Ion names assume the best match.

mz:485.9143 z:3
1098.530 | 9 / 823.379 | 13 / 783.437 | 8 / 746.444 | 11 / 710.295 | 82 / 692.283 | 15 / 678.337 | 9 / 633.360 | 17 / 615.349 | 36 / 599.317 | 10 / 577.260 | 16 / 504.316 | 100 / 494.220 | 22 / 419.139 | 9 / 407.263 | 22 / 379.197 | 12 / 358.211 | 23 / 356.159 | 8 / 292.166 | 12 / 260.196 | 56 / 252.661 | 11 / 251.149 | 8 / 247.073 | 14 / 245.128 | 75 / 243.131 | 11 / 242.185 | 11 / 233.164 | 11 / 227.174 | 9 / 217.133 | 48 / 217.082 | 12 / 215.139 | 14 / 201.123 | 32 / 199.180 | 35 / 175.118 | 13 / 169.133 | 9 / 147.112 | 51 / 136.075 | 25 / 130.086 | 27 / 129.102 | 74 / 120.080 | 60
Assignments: {"y4": 504.316, "b6": 710.295, "internal-PF": 245.128, "y1-H2O": 129.102, "F immonium": 120.080, "y2": 260.196, "y1": 147.112, "internal-PF-CO": 217.133, "y5-H2O": 615.349, "y1-NH3": 130.086, "Y immonium": 136.075, "internal-PFL": 358.211, "b4": 494.220, "y3": 407.263, "y5": 633.360, "b5-H2O": 577.260, "b6-H2O": 692.283, "internal-IE-CO": 215.139, "b7": 823.379, "b2": 292.166, "b3": 379.197, "internal-DT": 217.082, "internal-IE": 243.131, "y4^2+": 252.661, "y6": 746.444, "y2-H2O": 242.185, "internal-SDTD": 419.139}
Peptide: KYSDTDIEPFLK (0.99)
Chemical formula: C67H102N14O22
Precursor mass error: -5.7 ppm
Explained intensity: 83%
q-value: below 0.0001
Species: Mus musculus
Neutral mass: 1454.721 Da

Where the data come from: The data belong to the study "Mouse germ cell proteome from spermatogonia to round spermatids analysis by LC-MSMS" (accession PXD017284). The material is from Mus musculus. The digestion used trypsin. Acquired on Q Exactive HF with HCD.